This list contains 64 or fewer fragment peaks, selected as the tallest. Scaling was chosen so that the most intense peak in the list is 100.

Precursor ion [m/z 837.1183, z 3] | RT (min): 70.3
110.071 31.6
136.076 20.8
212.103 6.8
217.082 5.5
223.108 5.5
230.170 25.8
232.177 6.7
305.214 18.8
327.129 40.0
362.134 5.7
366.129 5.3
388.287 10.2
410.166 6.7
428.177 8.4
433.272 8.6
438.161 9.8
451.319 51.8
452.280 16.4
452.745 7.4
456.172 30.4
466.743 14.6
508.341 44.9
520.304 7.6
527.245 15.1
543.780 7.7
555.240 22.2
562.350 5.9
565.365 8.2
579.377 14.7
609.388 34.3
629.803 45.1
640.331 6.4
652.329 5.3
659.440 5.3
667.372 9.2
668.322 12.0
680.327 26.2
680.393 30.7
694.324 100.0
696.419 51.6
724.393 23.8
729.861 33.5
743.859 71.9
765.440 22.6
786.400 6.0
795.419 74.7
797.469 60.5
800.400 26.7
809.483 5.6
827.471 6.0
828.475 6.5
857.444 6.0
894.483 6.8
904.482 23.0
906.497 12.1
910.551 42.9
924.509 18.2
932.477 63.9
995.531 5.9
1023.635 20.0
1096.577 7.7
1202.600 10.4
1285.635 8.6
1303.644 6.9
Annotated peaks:
y1: 451.319
y2: 508.341
y3: 609.388
y4: 696.419
y5: 797.469
y6: 910.551
y7: 1023.635
b1: 452.280
b2: 565.365
b3: 680.393
b4: 795.419
b5: 932.477
b5++: 466.743
b7++: 543.780
b9++: 629.803
b10++: 694.324
b11++: 743.859
b12++: 800.400
a5: 904.482
internal-PGG: 212.103
internal-PGGD: 327.129
internal-PGGDE: 456.172
internal-PGGDEV: 555.240
H immonium: 110.071
tag ion: 305.214
Proposed peptide: [TMTpro]-FLDDHPGGDEVILTSTGK[TMTpro] - very high, 99%
PTMs: a TMTpro tag on the N-terminus and a TMTpro tag on K18; Monoisotopic mass: 2508.3357 Da; Mass error: -1.1 ppm; Share of listed intensity explained: 69%; Cleavages seen: 15 of 17; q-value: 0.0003; Taxon: Arabidopsis thaliana; Measured neutral mass: 2508.333 Da

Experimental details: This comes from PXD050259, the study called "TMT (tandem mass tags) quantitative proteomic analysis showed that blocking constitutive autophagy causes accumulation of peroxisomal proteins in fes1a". Organism(s): Arabidopsis thaliana. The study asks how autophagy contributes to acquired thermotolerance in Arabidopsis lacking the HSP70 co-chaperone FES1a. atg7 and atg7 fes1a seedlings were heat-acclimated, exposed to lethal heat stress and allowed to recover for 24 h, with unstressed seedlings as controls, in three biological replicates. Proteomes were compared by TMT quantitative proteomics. Digestion enzyme: trypsin. Instrument used: Q Exactive HF. Fragmentation used: HCD.